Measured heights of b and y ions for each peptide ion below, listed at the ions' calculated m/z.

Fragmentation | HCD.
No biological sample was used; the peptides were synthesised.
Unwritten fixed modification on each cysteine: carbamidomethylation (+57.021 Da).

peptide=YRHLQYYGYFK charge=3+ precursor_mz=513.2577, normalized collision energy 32
147.113 : 37 = y1
229.119 : 13 = b3^2+
285.661 : 10 = b4^2+
294.181 : 76 = y2
320.172 : 27 = b2
339.168 : 3 = y5^2+
349.690 : 81 = b5^2+
420.700 : 2 = y6^2+
431.222 : 25 = b6^2+
457.231 : 100 = b3
512.754 : 8 = b7^2+
514.266 : 57 = y4
541.271 : 41 = y8^2+
570.315 : 55 = b4
609.801 : 3 = y9^2+
622.796 : 7 = b9^2+
677.329 : 54 = y5
687.851 : 4 = y10^2+
696.330 : 1 = b10^2+
698.373 : 47 = b5
840.393 : 52 = y6
861.437 : 17 = b6
968.451 : 8 = y7
1024.500 : 2 = b7
1081.535 : 30 = y8
1218.594 : 1 = y9
1244.585 : 9 = b9

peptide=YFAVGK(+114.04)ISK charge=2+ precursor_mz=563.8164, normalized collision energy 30
147.113 : 9 = y1
234.145 : 6 = y2
311.139 : 44 = b2
347.229 : 5 = y3
373.232 : 2 = y6^2+
382.176 : 30 = b3
408.751 : 2 = y7^2+
481.245 : 2 = b4
482.285 : 6 = y8^2+
589.367 : 6 = y4
646.388 : 56 = y5
745.457 : 37 = y6
780.404 : 2 = b6
816.494 : 100 = y7
893.488 : 1 = b7
963.562 : 17 = y8

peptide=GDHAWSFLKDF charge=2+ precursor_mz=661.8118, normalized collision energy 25
166.086 : 98 = y1
281.113 : 20 = y2
310.115 : 32 = b3
381.152 : 45 = b4
409.208 : 40 = y3
522.292 : 10 = y4
567.231 : 21 = b5
575.788 : 36 = y9^2+
579.272 : 100 = b10^2+
654.263 : 9 = b6
669.361 : 8 = y5
756.393 : 22 = y6
801.331 : 26 = b7
914.416 : 80 = b8
942.472 : 38 = y7
1013.509 : 26 = y8
1042.510 : 13 = b9

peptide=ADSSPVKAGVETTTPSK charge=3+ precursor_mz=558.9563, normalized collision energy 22
187.071 : 22 = b2
274.103 : 7 = b3
317.674 : 2 = y6^2+
331.198 : 5 = y3
361.135 : 6 = b4
382.195 : 3 = y7^2+
407.209 : 2 = b9^2+
431.729 : 1 = y8^2+
432.245 : 4 = y4
456.743 : 2 = b10^2+
521.264 : 4 = b11^2+
533.293 : 6 = y5
559.806 : 3 = y11^2+
571.788 : 2 = b12^2+
609.340 : 3 = y12^2+
634.341 : 13 = y6
657.867 : 100 = y13^2+
701.383 : 20 = y14^2+
744.899 : 58 = y15^2+
763.383 : 10 = y7
802.412 : 8 = y16^2+
813.410 : 4 = b9
912.479 : 3 = b10
919.473 : 1 = y9
990.510 : 1 = y10
1041.521 : 1 = b11

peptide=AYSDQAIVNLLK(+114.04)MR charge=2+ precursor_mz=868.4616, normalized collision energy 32
175.119 : 8 = y1
235.108 : 14 = b2
306.159 : 13 = y2
322.140 : 6 = b3
437.167 : 5 = b4
548.297 : 18 = y3
565.225 : 8 = b5
636.262 : 15 = b6
661.381 : 21 = y4
749.346 : 5 = b7
774.465 : 15 = y5
848.415 : 2 = b8
888.508 : 62 = y6
987.577 : 100 = y7
1075.542 : 2 = b10
1100.661 : 60 = y8
1171.698 : 47 = y9
1299.757 : 11 = y10
1414.783 : 8 = y11
1501.816 : 11 = y12

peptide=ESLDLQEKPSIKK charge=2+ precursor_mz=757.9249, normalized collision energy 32
147.113 : 56 = y1
217.082 : 51 = b2
275.208 : 40 = y2
445.193 : 50 = b4
535.832 : 42 = y9^2+
572.377 : 100 = y5
649.888 : 37 = y11^2+
700.472 : 64 = y6
829.514 : 53 = y7
957.573 : 55 = y8
1070.657 : 85 = y9
1185.684 : 42 = y10

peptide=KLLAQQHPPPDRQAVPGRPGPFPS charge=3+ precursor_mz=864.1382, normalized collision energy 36
203.103 : 13 = y2
242.186 : 3 = b2
355.270 : 5 = b3
426.307 : 4 = b4
554.366 : 2 = b5
601.298 : 8 = y6
682.425 : 4 = b6
683.373 : 20 = y13^2+
691.389 : 4 = b12^2+
789.413 : 6 = y15^2+
790.936 : 2 = b14^2+
819.484 : 14 = b7
837.939 : 20 = y16^2+
840.471 : 2 = b15^2+
886.466 : 100 = y17^2+
911.473 : 12 = y9
916.536 : 1 = b8
954.995 : 17 = y18^2+
1010.542 : 6 = y10
1019.024 : 8 = y19^2+
1081.579 : 2 = y11
1083.054 : 6 = y20^2+
1118.572 : 11 = y21^2+
1175.114 : 5 = y22^2+
1209.637 : 2 = y12
1231.656 : 1 = y23^2+

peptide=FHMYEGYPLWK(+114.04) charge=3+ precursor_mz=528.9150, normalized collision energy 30
261.156 : 64 = y1
285.135 : 29 = b2
329.190 : 40 = y4^2+
416.175 : 27 = b3
447.235 : 95 = y2
464.687 : 4 = b7^2+
560.319 : 13 = y3
579.238 : 11 = b4
657.372 : 72 = y4
708.281 : 12 = b5
765.302 : 84 = b6
928.366 : 100 = b7
1138.503 : 5 = b9

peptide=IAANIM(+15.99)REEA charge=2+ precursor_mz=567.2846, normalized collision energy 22
185.128 : 51 = b2
219.098 : 5 = y2
256.166 : 18 = b3
348.140 : 1 = y3
370.208 : 14 = b4
439.705 : 4 = y7^2+
458.239 : 10 = b8^2+
475.224 : 35 = y8^2+
483.293 : 10 = b5
504.241 : 14 = y4
510.743 : 11 = y9^2+
522.761 : 100 = b9^2+
630.328 : 4 = b6
651.277 : 29 = y5
764.361 : 13 = y6
786.429 : 3 = b7
878.404 : 21 = y7
915.472 : 10 = b8
949.441 : 41 = y8
1020.478 : 14 = y9

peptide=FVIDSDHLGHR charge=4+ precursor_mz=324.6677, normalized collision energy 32
175.119 : 61 = y1
207.119 : 2 = y5^3+
241.645 : 1 = y4^2+
247.144 : 7 = b2
310.175 : 44 = y5^2+
312.178 : 10 = y2
367.688 : 11 = y6^2+
369.199 : 100 = y3
411.204 : 19 = y7^2+
468.718 : 37 = y8^2+
482.283 : 88 = y4
525.260 : 6 = y9^2+
619.342 : 29 = y5
734.369 : 9 = y6
821.401 : 7 = y7
936.428 : 8 = y8

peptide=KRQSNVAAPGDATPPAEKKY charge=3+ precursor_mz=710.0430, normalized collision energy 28
310.176 : 13 = y2
357.206 : 4 = b6^2+
392.725 : 26 = b7^2+
416.732 : 48 = y7^2+
428.243 : 48 = b8^2+
438.271 : 9 = y3
467.256 : 4 = y8^2+
476.770 : 9 = b9^2+
505.281 : 4 = b10^2+
562.794 : 22 = b11^2+
598.313 : 26 = b12^2+
637.325 : 100 = y12^2+
648.836 : 61 = b13^2+
672.843 : 17 = y13^2+
735.404 : 9 = y6
784.442 : 17 = b7
832.456 : 78 = y7
845.929 : 9 = b17^2+
855.480 : 83 = b8
909.977 : 9 = b18^2+
933.504 : 13 = y8
1004.541 : 4 = y9
1176.589 : 4 = y11
1273.642 : 17 = y12
1296.666 : 9 = b13

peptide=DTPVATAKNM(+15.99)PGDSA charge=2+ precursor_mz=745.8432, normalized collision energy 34
177.087 : 17 = y2
217.082 : 20 = b2
292.114 : 3 = y3
314.135 : 19 = b3
349.135 : 4 = y4
413.203 : 20 = b4
446.188 : 100 = y5
484.240 : 18 = b5
585.288 : 3 = b6
593.224 : 8 = y6
637.806 : 27 = y13^2+
688.330 : 4 = y14^2+
707.266 : 4 = y7
835.361 : 25 = y8
898.463 : 5 = b9
906.399 : 26 = y9
1007.446 : 33 = y10
1045.498 : 9 = b10
1078.483 : 59 = y11
1177.552 : 10 = y12
1274.604 : 4 = y13

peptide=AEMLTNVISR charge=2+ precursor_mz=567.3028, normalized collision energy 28
175.119 : 4 = y1
201.087 : 72 = b2
262.151 : 15 = y2
332.127 : 42 = b3
345.201 : 2 = y6^2+
375.235 : 22 = y3
401.743 : 2 = y7^2+
445.212 : 7 = b4
467.263 : 14 = y8^2+
474.303 : 10 = y4
531.784 : 1 = y9^2+
546.259 : 3 = b5
588.346 : 32 = y5
689.394 : 100 = y6
759.371 : 3 = b7
802.478 : 52 = y7
933.519 : 51 = y8

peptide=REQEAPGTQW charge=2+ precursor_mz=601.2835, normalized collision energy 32
205.097 : 21 = y1
286.151 : 2 = b2
307.648 : 2 = b5^2+
333.156 : 7 = y2
414.210 : 3 = b3
434.203 : 1 = y3
435.209 : 4 = b8^2+
543.252 : 28 = b4
588.278 : 23 = y5
614.289 : 100 = b5
659.315 : 2 = y6
711.342 : 2 = b6
768.363 : 17 = b7
869.411 : 23 = b8
997.470 : 35 = b9